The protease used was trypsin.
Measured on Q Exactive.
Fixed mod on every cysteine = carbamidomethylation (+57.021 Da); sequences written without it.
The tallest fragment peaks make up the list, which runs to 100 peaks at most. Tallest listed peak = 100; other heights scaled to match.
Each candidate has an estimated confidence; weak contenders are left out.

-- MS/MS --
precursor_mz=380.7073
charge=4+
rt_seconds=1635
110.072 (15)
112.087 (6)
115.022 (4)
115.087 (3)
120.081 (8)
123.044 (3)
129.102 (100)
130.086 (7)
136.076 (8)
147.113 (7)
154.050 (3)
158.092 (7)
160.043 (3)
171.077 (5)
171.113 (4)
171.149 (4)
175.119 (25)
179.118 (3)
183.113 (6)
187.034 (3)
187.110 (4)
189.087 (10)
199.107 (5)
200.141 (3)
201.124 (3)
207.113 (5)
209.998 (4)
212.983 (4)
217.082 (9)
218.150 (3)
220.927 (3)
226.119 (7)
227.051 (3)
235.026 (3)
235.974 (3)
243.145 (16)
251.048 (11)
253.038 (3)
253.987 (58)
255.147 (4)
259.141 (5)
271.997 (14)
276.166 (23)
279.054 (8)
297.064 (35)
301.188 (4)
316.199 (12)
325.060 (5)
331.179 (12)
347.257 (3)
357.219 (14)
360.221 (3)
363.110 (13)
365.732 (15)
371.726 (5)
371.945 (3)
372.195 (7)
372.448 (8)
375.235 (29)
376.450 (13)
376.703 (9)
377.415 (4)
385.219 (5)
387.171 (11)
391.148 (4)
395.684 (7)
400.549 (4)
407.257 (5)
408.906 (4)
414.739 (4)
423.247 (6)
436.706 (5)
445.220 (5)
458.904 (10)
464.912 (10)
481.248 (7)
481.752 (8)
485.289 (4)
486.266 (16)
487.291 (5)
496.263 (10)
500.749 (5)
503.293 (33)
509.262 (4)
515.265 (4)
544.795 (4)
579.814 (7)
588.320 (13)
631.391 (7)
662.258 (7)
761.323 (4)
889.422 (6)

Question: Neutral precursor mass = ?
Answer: The value is 1518.800 Da, the product of (m/z − 1.00728) and 4.

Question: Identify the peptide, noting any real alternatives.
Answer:
#1 KSESDKDVKQVTR: 0.99

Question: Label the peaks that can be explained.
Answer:
- 112.09: Imm-R-NH3
- 158.09: y_1-NH3
- 175.12: y_1
- 179.12: y_3-H2O++
- 199.11: b_2-NH3
- 243.15: y_4-H2O++
- 259.14: y_2-NH3
- 276.17: y_2
- 316.20: y_5++
- 357.22: y_3-H2O
- 365.73: y_6++
- 375.24: y_3
- 376.45: precursor-NH3++++
- 376.70: precursor-NH3++++ isotope
- 387.17: b_7-NH3++
- 395.68: b_7++
- 414.74: y_7-NH3++
- 423.25: y_7++
- 436.71: b_8-NH3++
- 445.22: b_8++
- 485.29: y_4-H2O
- 486.27: y_4-NH3
- 487.29: y_8++
- 500.75: b_9-NH3++
- 503.29: y_4
- 509.26: b_9++
- 579.81: y_10-NH3++
- 588.32: y_10++
- 631.39: y_5
- 889.42: b_8

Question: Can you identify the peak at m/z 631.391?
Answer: m/z 631.391 is identified as y_5, representing the last 5 residues (KQVTR), charge 1+.

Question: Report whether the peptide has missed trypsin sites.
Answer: Cleavage did not occur after K1, K6 and K9; the total is 3.

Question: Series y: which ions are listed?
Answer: y1, y2, y3, y4, y5, y6, y7, y8 and y10.